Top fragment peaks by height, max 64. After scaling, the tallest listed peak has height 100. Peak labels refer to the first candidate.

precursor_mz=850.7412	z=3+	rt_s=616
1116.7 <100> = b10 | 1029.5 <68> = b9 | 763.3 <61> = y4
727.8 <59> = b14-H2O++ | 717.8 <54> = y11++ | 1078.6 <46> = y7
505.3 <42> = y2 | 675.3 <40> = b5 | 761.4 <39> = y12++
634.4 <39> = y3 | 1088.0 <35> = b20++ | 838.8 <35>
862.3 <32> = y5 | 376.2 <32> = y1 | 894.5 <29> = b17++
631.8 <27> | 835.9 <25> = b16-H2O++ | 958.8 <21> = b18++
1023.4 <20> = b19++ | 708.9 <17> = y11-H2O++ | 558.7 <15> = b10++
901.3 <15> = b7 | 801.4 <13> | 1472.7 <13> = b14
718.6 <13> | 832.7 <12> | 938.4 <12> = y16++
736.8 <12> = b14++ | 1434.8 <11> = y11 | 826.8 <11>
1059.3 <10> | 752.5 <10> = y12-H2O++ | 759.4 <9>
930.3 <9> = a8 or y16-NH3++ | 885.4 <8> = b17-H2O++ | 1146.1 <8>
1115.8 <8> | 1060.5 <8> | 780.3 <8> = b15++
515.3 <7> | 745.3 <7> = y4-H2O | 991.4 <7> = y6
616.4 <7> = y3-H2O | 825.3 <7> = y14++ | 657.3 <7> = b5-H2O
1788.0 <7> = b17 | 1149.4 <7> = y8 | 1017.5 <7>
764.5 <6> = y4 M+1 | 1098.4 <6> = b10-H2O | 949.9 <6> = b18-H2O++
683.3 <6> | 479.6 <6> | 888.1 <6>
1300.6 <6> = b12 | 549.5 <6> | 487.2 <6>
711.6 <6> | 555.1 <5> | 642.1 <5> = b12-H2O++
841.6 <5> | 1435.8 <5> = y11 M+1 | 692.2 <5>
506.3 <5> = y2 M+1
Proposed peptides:
- [TMT6plex]-DEGGSPEGASPSTASEVEEEK[TMT6plex] (confidence 99%)
Theoretical neutral mass: 2549.2022 Da; Mass error: -0.2 ppm; Explained intensity: 81%; Backbone bonds with an ion: 13 of 20; From protein: Patatin-like phospholipase domain-containing protein 6 (Pnpla6, Q3TRM4); Order not fixed by the main ion series: D1-S5, P6-E7, G8-A9, P11-S12

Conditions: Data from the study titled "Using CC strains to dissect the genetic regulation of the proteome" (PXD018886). This one is from Mus musculus. enzyme=trypsin. The peptide ions were fragmented by CID; the mass spectrometer was Orbitrap Fusion Lumos. Fragment tolerance: 0.5 m/z.